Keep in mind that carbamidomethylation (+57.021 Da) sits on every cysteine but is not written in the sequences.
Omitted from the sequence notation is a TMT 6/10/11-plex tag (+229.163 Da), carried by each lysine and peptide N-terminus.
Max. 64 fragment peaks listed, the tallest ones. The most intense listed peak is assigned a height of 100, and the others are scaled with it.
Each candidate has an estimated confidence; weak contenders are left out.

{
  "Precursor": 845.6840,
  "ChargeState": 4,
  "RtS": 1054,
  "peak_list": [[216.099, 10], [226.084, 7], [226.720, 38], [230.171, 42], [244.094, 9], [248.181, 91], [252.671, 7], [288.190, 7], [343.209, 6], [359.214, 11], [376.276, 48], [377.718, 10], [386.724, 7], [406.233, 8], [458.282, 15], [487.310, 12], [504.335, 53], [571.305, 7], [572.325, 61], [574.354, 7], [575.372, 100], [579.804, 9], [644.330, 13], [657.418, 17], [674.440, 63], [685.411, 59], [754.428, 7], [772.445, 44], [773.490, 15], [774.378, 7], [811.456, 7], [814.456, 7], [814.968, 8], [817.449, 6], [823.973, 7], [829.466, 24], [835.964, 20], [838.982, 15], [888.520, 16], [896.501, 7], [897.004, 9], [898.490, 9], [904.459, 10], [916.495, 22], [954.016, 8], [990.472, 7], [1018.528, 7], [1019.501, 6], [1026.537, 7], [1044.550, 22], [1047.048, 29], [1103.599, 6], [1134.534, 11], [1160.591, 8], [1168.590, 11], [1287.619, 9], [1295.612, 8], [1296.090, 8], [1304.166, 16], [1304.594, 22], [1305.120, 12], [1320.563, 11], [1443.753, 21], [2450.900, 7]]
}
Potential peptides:
* EVNISGSQNEGEDDSKETNDVVAQK, probability 0.90
Calculated monoisotopic mass: 3378.6995 Da; Precursor mass error: +2.2 ppm; Intensity explained: 65%; Bond coverage: 18 of 24; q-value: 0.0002
Annotation: 216.099 is SQ internal, 226.084 is NE-H2O internal, 230.171 is tag ion, 244.094 is NE internal, 252.671 is y2++, 288.190 is y3++, 359.214 is b1, 376.276 is y1, 458.282 is b2, 487.310 is y2-NH3, 504.335 is y2, 572.325 is b3, 575.372 is y3, 657.418 is y4-NH3, 674.440 is y4, 685.411 is b4, 754.428 is b5-H2O, 772.445 is b5, 811.456 is b6-H2O, 829.466 is b6, 838.982 is y11++, 888.520 is y6, 896.501 is y12++, 897.004 is y12++ isotope, 898.490 is b7-H2O, 916.495 is b7, 954.016 is y13++, 1018.528 is y14++, 1026.537 is b8-H2O, 1044.550 is b8, 1047.048 is y15++, 1168.590 is y17++, 1287.619 is b10, 1295.612 is b20-NH3++

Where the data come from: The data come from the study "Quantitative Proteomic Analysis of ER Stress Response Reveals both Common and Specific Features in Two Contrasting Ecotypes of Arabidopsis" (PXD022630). Source organism: Arabidopsis thaliana. The sample: material: whole seedlings. Digested with trypsin. The instrument in this experiment was Q Exactive; ions were fragmented by HCD.